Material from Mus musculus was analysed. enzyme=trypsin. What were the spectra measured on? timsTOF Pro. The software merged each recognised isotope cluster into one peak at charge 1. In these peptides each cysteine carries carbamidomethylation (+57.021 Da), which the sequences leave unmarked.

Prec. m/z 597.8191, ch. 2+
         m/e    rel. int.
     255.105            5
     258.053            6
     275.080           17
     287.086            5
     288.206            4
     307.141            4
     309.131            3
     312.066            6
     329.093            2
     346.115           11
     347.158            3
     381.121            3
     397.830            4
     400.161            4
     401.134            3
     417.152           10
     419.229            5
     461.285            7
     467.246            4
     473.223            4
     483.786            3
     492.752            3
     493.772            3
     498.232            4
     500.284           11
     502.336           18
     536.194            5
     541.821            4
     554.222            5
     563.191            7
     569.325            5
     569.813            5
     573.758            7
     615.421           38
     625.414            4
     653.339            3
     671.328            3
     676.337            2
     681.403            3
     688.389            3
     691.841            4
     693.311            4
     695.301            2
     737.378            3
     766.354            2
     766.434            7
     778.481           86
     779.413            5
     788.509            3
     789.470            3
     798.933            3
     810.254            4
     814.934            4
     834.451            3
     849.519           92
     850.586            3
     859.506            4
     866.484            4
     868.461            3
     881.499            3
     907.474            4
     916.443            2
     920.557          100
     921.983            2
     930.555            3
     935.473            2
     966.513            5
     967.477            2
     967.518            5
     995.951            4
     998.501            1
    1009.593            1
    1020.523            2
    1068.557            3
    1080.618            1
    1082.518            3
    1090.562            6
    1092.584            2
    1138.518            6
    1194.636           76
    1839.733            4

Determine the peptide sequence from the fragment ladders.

The precursor's neutral mass is 1193.624 Da, given m/z 597.8191 and charge 2+.

y ladder, read from the C-terminal end, beginning with water plus a proton (19.018):
y2 288.206: +269.188 = perhaps L/I + R (order unknown)
y? 502.336: +214.130 = perhaps L/I + T (order unknown)
y? 615.421: +113.085 = L/I
y? 778.481: +163.060 = Y
y? 849.519: +71.038 = A
y? 920.557: +71.038 = A
From the last y ion to the intact peptide (MH+): 274.07 = perhaps C(+57.02) + N (order unknown)

b ladder, starting at 1.007 for a proton, read from the N-terminus:
b2 275.080: +274.073 = perhaps C(+57.02) + N (order unknown)
b3 346.115: +71.035 = A
b4 417.152: +71.037 = A
b6 693.311: +276.159 = perhaps L/I + Y (order unknown)
b? 1020.523: +327.212 = an unassigned stretch
Spacing between the final b ion and MH+ minus water: 156.10 = R

Across the two ladders, b 1020.523 to the complement of y 288.206: 113.09 = L/I

Result: {274.073}AAYL{214.130}LR, incomplete where a mass is shown. Mass does not tell L from I, so L stands for either.

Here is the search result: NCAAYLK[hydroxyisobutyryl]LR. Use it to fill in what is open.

274.073 Da is NC[Carbamidomethyl], whose residues add up to 274.074.
214.130 Da is K[hydroxyisobutyryl], whose residues add up to 214.132.
Peptide mass: 1193.623 Da (calculated).

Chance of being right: 0.90
Fragment ions: y7 at 920.557, y6 at 849.519, y5 at 778.481, prec at 1194.636, y4 at 615.421, y3 at 502.336, b2 at 275.080, b3 at 346.115, b4 at 417.152, b5-NH3 at 563.191, b2-NH3 at 258.053, int AAYL at 419.229, b6 at 693.311, y2 at 288.206, b3-NH3 at 329.093, b8 at 1020.523